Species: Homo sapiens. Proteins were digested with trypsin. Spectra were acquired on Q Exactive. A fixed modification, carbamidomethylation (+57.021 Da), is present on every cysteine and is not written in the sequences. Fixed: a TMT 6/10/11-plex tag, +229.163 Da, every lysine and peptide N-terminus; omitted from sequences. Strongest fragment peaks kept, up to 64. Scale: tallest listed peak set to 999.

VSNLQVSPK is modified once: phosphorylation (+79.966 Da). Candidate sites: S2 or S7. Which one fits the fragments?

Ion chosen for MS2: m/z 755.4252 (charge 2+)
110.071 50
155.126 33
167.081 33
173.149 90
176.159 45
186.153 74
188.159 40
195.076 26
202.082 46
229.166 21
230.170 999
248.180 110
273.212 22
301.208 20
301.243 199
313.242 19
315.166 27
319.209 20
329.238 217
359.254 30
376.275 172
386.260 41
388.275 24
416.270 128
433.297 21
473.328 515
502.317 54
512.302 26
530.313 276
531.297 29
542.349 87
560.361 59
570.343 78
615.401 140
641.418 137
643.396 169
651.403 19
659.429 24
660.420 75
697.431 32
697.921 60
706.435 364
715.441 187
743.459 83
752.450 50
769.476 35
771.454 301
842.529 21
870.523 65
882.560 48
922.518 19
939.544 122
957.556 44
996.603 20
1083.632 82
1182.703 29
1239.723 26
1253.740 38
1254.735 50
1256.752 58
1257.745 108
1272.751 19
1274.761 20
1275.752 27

b_3+ at 530.313, b_4+ at 643.396 and b_5+ at 771.454 can be explained by S7 but not by S2. Site assignment: S7 (VSNLQVS[+79.9663]PK).

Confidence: high
Interpreted peaks:
m/z 202.082: internal-SN
m/z 230.170: tag ion
m/z 301.243: a_1+
m/z 315.166: internal-SNL
m/z 329.238: b_1+
m/z 376.275: y_1+
m/z 388.275: a_2+
m/z 416.270: b_2+
m/z 473.328: y_2+
m/z 502.317: a_3+
m/z 512.302: b_3-H2O+
m/z 530.313: b_3+
m/z 542.349: y_3-H3PO4+
m/z 615.401: a_4+
m/z 641.418: y_4-H3PO4+
m/z 643.396: b_4+
m/z 706.435: prec-H3PO4++
m/z 743.459: a_5+
m/z 769.476: y_5-H3PO4+
m/z 771.454: b_5+
m/z 842.529: a_6+
m/z 870.523: b_6+
m/z 882.560: y_6-H3PO4+
m/z 939.544: b_7-H3PO4+
m/z 996.603: y_7-H3PO4+
m/z 1083.632: y_8-H3PO4+